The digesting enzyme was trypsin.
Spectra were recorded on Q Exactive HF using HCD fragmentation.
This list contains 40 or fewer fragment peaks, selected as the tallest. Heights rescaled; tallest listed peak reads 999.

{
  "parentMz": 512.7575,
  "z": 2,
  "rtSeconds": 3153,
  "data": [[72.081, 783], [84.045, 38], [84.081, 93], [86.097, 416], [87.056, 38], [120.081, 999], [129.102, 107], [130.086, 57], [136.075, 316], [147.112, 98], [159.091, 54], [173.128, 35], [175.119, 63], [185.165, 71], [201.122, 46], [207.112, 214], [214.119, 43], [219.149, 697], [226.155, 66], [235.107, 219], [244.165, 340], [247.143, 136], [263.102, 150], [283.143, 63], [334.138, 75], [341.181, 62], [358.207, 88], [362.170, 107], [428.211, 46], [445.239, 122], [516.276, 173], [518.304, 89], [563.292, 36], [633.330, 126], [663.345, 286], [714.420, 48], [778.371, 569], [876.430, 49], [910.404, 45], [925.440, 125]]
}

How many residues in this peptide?
9 residues in total.

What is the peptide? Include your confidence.
VFDFASNPK
Match confidence: 0.99

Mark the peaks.
imm. F (120.081), imm. V (72.081), a2 (219.149), y7 (778.371), y2 (244.165), y6 (663.345), int(FD-CO) (235.107), y5 (516.276), int(FD) (263.102), b2 (247.143), y8 (925.440), y4 (445.239), y1-H2O (129.102), b3 (362.170), y1 (147.112), imm. K-NH3 (84.081), y3 (358.207), int(DFA) (334.138), y2-H2O (226.155), y3-NH3 (341.181), y1-NH3 (130.086), y4-NH3 (428.211), y4-H2O²⁺ (214.119), imm. N (87.056)

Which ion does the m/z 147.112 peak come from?
m/z: 147.112 | Ion: y1 | Description: the last residue (K), charge 1+